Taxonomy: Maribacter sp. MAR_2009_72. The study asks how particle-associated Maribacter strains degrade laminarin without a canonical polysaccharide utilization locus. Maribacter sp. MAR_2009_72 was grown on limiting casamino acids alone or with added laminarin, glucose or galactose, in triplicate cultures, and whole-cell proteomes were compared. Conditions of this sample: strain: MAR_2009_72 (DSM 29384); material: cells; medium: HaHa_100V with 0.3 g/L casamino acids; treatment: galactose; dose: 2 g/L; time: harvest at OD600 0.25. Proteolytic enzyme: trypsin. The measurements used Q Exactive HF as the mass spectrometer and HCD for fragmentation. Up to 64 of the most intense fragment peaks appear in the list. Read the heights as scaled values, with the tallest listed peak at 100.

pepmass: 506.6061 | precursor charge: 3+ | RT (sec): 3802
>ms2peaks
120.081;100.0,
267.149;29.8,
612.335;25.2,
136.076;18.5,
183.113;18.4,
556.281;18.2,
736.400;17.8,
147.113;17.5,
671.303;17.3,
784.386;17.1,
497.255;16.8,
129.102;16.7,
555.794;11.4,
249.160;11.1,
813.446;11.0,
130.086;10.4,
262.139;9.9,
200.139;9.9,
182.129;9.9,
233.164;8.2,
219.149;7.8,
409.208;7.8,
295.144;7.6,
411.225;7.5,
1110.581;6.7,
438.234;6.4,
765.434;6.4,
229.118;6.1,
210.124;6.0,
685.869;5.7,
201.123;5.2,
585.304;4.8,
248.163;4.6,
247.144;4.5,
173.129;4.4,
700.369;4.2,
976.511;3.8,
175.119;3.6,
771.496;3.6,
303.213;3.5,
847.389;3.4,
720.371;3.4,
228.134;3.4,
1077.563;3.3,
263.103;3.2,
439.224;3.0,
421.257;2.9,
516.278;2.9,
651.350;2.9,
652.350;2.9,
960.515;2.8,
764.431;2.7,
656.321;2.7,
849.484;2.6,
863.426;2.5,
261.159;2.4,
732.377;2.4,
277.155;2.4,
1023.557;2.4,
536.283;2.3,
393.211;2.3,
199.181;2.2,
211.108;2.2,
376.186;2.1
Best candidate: FFLSIDRLDYTK
Confidence: 99%
Calculated monoisotopic mass: 1516.7926 Da
Precursor mass error: +2.6 ppm
Share of listed intensity explained: 54%
Residues whose order the peaks leave open: I5-D9
Peak annotations:
147.113	y1
248.163	y2
411.225	y3
1023.557	y8
1110.581	y9
555.794	y9++
612.335	y10++
685.869	y11++
295.144	b2
129.102	y1-H2O
130.086	y1-NH3
393.211	y3-H2O
267.149	a2
173.129	internal-LS-CO
183.113	internal-LS-H2O
201.123	internal-LS
229.118	internal-ID
233.164	internal-FL-CO
261.159	internal-FL
120.081	immonium F
136.076	immonium Y